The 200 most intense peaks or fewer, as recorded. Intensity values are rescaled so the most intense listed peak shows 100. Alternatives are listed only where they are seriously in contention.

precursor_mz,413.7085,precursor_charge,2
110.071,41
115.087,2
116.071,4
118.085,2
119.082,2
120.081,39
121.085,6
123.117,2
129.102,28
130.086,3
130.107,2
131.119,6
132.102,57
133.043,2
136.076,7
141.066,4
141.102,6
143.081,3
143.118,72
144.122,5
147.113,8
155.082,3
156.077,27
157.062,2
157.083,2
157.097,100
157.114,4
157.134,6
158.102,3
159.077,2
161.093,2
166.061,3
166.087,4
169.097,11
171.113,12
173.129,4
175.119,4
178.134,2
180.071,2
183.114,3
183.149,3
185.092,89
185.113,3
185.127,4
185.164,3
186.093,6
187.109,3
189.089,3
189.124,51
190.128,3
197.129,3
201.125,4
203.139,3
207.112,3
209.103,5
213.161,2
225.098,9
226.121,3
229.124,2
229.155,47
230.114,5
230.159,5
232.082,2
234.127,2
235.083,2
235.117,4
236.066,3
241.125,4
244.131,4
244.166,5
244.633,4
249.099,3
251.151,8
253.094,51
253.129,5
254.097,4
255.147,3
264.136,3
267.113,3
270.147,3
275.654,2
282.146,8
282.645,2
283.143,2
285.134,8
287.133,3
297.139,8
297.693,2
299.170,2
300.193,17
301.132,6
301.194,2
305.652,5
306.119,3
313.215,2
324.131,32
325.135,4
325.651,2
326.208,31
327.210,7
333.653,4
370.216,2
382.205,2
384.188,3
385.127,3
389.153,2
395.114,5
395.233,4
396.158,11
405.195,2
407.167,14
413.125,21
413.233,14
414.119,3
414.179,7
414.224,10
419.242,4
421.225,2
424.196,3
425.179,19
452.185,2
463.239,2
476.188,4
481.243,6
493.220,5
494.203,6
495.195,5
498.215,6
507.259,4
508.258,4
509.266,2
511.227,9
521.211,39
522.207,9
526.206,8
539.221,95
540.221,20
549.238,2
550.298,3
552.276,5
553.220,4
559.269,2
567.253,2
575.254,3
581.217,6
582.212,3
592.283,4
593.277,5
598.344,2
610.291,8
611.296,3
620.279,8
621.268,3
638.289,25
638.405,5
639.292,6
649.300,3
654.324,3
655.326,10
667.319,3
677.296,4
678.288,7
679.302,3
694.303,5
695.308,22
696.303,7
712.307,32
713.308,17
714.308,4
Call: DHATNVGI
Certainty: 99%
Modifications: none; Calculated monoisotopic mass: 825.3981 Da; Matched intensity: 35%; Bond coverage: 6 of 7; Protein match: Fumarylacetoacetase isoform X1 (fah, A0AC58FY41); Position in protein: 133-140; Residues whose order the peaks leave open: D1-H2
Fragment annotation: 132.102 is y1 +I; 189.124 is y2 +G; 253.094 is b2 +DH; 324.131 is b3 +A; 425.179 is b4 +T; 539.221 is b5 +N; 638.289 is b6 +V; 695.308 is b7 +G; 171.113 is y2-H2O; 235.083 is b2-H2O; 306.119 is b3-H2O; 407.167 is b4-H2O; 521.211 is b5-H2O; 620.279 is b6-H2O; 621.268 is b6-NH3; 677.296 is b7-H2O; 678.288 is b7-NH3; 225.098 is a2; 511.227 is a5; 610.291 is a6; 667.319 is a7; 405.195 is p-NH3^2; 287.133 is int(ATN); 424.196 is int(HATN); 110.071 is H immonium; 190.128 is y2 iso1; 254.097 is b2 iso1; 325.135 is b3 iso1; 540.221 is b5 iso1; 611.296 is a6 iso1; 639.292 is b6 iso1

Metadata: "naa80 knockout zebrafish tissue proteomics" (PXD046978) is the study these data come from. Origin (species): Danio rerio. Protease for the digest: trypsin. Tandem mass spectra were obtained on Orbitrap Exploris 480 by means of HCD fragmentation.